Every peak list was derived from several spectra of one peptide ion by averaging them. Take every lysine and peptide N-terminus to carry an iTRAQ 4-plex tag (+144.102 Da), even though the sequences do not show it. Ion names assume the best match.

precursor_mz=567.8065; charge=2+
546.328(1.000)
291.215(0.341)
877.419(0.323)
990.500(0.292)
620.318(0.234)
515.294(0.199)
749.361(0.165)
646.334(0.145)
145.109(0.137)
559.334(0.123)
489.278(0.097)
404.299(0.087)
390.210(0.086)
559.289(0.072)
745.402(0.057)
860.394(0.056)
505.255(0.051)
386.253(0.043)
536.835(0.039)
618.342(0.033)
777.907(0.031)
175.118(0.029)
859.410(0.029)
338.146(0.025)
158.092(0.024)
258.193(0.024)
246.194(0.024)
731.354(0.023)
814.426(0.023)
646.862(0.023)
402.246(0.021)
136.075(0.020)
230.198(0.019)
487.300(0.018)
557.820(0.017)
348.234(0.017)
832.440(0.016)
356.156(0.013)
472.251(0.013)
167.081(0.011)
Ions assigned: intact tag 145.109, y1-NH3 158.092, y1 175.118, a1 230.198, b1 258.193, b2 386.253, y3 390.210, y4-NH3 472.251, a3 487.300, y4 489.278, b3 515.294, p-NH3^2 559.289, a4 618.342, y5 620.318, b4 646.334, y6-H2O 731.354, b5 745.402, y6 749.361, b6-H2O 814.426, b6 832.440, y7-H2O 859.410, y7-NH3 860.394, y7 877.419
Leading candidate: LQEMVSQR (prob. 99%)
PTMs: only the fixed ones
Share of listed intensity explained: 47%
Cleavages seen: 7 of 7
Residues the ladder does not order: none

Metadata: The sample was taken from Plasmodium falciparum. Peptide fragmentation: HCD.